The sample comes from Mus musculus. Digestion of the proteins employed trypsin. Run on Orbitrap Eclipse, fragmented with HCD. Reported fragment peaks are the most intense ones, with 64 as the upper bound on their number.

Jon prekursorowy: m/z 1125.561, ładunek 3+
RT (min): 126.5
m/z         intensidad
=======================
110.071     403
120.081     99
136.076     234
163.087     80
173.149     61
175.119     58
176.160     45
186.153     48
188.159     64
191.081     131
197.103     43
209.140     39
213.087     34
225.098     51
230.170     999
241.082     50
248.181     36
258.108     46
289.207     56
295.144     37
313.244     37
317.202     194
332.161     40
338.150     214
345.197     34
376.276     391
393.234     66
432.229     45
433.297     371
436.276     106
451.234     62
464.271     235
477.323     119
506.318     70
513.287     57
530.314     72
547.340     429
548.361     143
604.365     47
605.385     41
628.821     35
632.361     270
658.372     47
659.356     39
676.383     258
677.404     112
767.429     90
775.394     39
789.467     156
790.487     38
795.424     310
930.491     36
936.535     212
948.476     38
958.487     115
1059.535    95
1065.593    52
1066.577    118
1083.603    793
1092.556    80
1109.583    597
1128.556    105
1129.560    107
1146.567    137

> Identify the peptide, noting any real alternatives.
1. [TMT6plex]-SFPAYYTSHVQEEQTEVEETIEATK[TMT6plex] (99%)

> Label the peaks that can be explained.
cleaved tag at 230.170, Imm-H at 110.071, y1 at 376.276, b5 at 795.424, b4 at 632.361, b2 at 464.271, Imm-Y at 136.076, b1 at 317.202, y3 at 548.361, b8 at 1146.567, y2 at 477.323, b6 at 958.487, y4 at 677.404, b8-H2O iso1 at 1129.560, a2 at 436.276, b8-H2O at 1128.556, Imm-F at 120.081, b7 at 1059.535, a5 at 767.429, a1 at 289.207, a4 at 604.365, internal PAY at 332.161, y5 at 790.487, a6 at 930.491

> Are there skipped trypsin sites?
None present.

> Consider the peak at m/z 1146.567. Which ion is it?
m/z 1146.567 is assigned as b8, that is, the first 8 residues (SFPAYYTS), charge 1+.

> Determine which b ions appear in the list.
b1, b2, b4, b5, b6, b7 and b8.

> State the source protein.
Neurofilament light polypeptide (Nefl, P08551), residues 439 to 463.